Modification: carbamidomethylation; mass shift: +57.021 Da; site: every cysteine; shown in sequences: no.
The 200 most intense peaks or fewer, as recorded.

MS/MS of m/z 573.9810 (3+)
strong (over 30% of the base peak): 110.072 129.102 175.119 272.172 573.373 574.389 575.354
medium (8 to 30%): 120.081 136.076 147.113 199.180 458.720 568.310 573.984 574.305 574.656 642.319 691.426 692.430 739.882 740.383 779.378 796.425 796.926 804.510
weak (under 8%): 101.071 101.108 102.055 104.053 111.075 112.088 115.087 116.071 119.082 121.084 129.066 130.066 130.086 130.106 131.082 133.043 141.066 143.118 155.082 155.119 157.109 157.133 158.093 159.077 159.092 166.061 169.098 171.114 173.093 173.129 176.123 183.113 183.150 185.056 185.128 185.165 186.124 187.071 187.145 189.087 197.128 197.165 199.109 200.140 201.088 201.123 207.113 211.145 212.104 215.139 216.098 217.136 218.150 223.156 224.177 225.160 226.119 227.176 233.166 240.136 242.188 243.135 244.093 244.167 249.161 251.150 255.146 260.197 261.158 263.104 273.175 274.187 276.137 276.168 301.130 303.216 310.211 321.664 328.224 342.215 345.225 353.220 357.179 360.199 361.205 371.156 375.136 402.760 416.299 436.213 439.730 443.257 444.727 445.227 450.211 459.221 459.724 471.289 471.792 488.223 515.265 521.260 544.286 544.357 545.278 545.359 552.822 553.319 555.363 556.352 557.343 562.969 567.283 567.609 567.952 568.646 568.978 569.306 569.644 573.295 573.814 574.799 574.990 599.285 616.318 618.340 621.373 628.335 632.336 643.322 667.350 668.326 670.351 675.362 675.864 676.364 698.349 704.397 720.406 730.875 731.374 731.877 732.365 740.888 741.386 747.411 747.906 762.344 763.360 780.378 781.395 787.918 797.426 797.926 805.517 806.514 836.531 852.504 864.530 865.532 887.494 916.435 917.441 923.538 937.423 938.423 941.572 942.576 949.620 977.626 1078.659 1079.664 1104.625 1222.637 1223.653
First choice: KLENMYHLFQLKR
Conf.: 0.90
PTMs: none | Molecular formula: C79H126N22O19S | Explained intensity: 44% | Bond coverage: 12 of 12 | Taxon: Homo sapiens | Order taken from the database: none
Fragment assignments:
ion	m/z
immonium Q	101.071
a_1	101.108
immonium E	102.055
immonium M	104.053
immonium H	110.072
immonium H 13C	111.075
immonium R-NH3	112.088
immonium F	120.081
immonium F 13C	121.084
immonium Y	136.076
y_1-H2O	157.109
y_1-NH3	158.093
y_1	175.119
y_1 13C	176.123
y_3-NH3^2	200.140
LE-CO internal	215.139
EN-CO internal	216.098
HL-CO internal	223.156
b_2-H2O	224.177
b_2-NH3	225.160
LF-CO internal	233.166
b_2	242.188
LE internal	243.135
EN internal	244.093
HL internal	251.150
LF internal	261.158
FQ internal	276.137
YH internal	301.130
y_2	303.216
b_3-H2O	353.220
LEN internal	357.179
ENM internal	375.136
y_6^2	402.760
y_3	416.299
b_7-NH3^2	450.211
b_7^2	458.720
b_7^2 13C	459.221
b_7^2 13C2	459.724
y_7^2	471.289
y_7^2 13C	471.792
b_8^2	515.265
y_4	544.357
y_4 13C	545.359
y_8^2	552.822
y_8^2 13C	553.319
precursor-NH3^3	568.310
precursor-NH3^3 13C	568.646
precursor-NH3^3 13C2	568.978
precursor^3	573.984
b_5-NH3	599.285
b_5	616.318
y_9^2	618.340
y_10^2	675.362
y_10^2 13C	675.864
y_10^2 13C2	676.364
y_5	691.426
y_5 13C	692.430
y_11-H2O^2	730.875
y_11-NH3^2	731.374
y_11-NH3^2 13C	731.877
y_11^2	739.882
y_11^2 13C	740.383
y_11^2 13C2	740.888
y_11^2 13C3	741.386
b_6-NH3	762.344
b_6	779.378
b_6 13C	780.378
y_12-NH3^2	787.918
y_12^2	796.425
y_12^2 13C	796.926
y_12^2 13C2	797.426
y_12^2 13C3	797.926
y_6	804.510
y_6 13C	805.517
y_6 13C2	806.514
b_7	916.435
b_7 13C	917.441
y_7	941.572
y_7 13C	942.576
y_8	1104.625

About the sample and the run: Sample from Homo sapiens. Recorded for this sample: strain: primary erythroid progenitor (CFU-E) cells; material: whole cell lysate; clinical group: healthy donor; treatment: unstimulated, growth factor deprived; method: label-free LC-MS/MS, Q Exactive. enzyme=trypsin. Fragmentation = HCD.